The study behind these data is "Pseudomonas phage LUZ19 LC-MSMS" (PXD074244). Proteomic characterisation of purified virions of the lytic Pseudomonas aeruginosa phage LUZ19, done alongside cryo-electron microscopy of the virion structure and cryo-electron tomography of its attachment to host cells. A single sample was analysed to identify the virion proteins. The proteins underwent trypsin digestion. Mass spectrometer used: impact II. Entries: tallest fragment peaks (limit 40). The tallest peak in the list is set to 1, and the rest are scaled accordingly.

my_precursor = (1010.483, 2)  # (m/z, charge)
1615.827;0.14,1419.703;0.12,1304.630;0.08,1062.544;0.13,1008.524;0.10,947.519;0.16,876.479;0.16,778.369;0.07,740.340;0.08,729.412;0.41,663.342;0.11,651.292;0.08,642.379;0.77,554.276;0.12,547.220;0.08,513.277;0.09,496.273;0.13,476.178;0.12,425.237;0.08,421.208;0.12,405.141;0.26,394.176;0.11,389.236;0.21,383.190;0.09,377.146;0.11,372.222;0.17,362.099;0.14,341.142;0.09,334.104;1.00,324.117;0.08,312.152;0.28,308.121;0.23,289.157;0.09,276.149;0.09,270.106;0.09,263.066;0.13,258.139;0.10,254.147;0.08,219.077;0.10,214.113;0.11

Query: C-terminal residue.
Lysine, i.e. K.

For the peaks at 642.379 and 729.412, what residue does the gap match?
The step is 87.033; serine (S) has residue mass 87.032 and matches it.

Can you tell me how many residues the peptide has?
The peptide has 19 residues.

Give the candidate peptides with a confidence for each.
AM[+15.9949]DAPVDLEDAFSPGVLEK
Match confidence: 99%

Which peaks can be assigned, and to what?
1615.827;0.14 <y(15)>,1419.703;0.12 <y(13)>,1304.630;0.08 <n/a>,1062.544;0.13 <y(10)>,1008.524;0.10 <n/a>,947.519;0.16 <y(9)>,876.479;0.16 <y(8)>,778.369;0.07 <n/a>,740.340;0.08 <n/a>,729.412;0.41 <y(7)>,663.342;0.11 <n/a>,651.292;0.08 <n/a>,642.379;0.77 <y(6)>,554.276;0.12 <internal-PVDLE>,547.220;0.08 <n/a>,513.277;0.09 <n/a>,496.273;0.13 <internal-PGVLE>,476.178;0.12 <n/a>,425.237;0.08 <internal-PVDL>,421.208;0.12 <n/a>,405.141;0.26 <b(4)>,394.176;0.11 <n/a>,389.236;0.21 <y(3)>,383.190;0.09 <internal-DAPV>,377.146;0.11 <a(4)>,372.222;0.17 <n/a>,362.099;0.14 <n/a>,341.142;0.09 <b(4)-64>,334.104;1.00 <b(3)>,324.117;0.08 <n/a>,312.152;0.28 <internal-PVD>,308.121;0.23 <n/a>,289.157;0.09 <n/a>,276.149;0.09 <n/a>,270.106;0.09 <b(3)-64>,263.066;0.13 <n/a>,258.139;0.10 <n/a>,254.147;0.08 <internal-PGV>,219.077;0.10 <b(2)>,214.113;0.11 <n/a>